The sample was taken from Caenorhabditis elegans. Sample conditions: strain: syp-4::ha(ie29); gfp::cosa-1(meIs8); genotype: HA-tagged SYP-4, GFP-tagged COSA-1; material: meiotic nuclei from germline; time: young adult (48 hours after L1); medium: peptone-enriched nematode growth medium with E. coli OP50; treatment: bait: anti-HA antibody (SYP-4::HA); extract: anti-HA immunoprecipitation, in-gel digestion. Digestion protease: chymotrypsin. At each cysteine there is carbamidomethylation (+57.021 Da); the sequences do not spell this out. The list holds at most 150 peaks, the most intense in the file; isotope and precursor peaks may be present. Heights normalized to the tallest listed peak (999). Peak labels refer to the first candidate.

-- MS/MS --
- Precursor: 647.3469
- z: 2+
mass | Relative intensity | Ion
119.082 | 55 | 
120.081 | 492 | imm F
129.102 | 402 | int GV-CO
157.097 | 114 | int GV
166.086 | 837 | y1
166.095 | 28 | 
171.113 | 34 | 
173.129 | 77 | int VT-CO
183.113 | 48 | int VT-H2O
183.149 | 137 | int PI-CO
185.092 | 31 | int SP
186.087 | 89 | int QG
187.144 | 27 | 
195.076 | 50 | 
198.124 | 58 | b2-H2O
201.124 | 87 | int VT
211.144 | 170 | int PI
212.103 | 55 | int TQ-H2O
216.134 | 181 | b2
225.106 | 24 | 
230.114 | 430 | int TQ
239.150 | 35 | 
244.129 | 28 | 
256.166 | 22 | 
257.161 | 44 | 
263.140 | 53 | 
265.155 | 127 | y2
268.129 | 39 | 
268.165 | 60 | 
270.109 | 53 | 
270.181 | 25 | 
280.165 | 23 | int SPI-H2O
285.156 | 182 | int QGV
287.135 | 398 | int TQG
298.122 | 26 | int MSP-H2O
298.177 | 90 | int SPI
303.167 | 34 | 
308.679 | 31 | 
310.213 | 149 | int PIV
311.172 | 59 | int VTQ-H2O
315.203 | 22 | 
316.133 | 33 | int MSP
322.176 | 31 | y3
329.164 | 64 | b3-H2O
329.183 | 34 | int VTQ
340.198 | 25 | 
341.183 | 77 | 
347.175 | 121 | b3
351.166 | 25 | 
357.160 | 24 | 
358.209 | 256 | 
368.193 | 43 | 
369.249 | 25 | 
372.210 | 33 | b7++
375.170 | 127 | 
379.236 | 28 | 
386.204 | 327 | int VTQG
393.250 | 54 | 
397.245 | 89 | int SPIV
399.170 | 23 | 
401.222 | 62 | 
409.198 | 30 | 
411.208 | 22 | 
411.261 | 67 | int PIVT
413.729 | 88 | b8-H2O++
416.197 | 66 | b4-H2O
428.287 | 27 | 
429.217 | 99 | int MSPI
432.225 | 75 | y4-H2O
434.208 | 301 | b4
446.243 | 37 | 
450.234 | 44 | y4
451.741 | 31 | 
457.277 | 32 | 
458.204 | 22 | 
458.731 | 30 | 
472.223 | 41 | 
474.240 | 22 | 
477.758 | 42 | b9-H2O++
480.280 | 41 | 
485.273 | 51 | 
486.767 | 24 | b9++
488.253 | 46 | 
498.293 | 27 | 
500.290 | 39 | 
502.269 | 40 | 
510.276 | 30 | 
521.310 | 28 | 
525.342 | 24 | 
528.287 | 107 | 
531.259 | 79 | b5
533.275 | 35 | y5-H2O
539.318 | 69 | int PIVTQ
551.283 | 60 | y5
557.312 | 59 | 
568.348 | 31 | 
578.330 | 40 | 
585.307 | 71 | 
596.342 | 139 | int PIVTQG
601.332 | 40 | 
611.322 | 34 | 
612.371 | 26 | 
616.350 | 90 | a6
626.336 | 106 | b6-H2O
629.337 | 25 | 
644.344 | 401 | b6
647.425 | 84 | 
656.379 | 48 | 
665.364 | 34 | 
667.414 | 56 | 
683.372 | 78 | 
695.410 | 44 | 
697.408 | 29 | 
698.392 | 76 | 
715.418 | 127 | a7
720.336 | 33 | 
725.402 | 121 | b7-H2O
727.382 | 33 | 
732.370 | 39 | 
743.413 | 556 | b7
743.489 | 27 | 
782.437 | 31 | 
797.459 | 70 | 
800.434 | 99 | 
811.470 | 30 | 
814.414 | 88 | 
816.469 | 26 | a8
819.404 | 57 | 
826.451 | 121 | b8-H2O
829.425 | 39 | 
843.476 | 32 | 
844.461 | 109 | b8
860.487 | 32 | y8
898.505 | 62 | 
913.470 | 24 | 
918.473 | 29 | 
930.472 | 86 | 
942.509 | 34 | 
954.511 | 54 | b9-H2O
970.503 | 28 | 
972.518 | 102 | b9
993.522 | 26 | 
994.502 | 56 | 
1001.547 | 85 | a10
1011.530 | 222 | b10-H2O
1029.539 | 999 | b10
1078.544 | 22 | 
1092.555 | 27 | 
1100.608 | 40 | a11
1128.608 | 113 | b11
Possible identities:
1) SKMSPIVTQGVF (confidence 0.99)
Modified residues: none
Formula: C58H96N14O17S
Calculated mass: 1292.6799 Da
Precursor error: -0.5 ppm
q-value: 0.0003
Protein match: Short/branched chain specific acyl-CoA dehydrogenase, mitochondrial (acdh-1, H2KZG6)
Position in protein: 78-89
Measured neutral mass: 1292.679 Da
Residues whose order the peaks leave open: S1-K2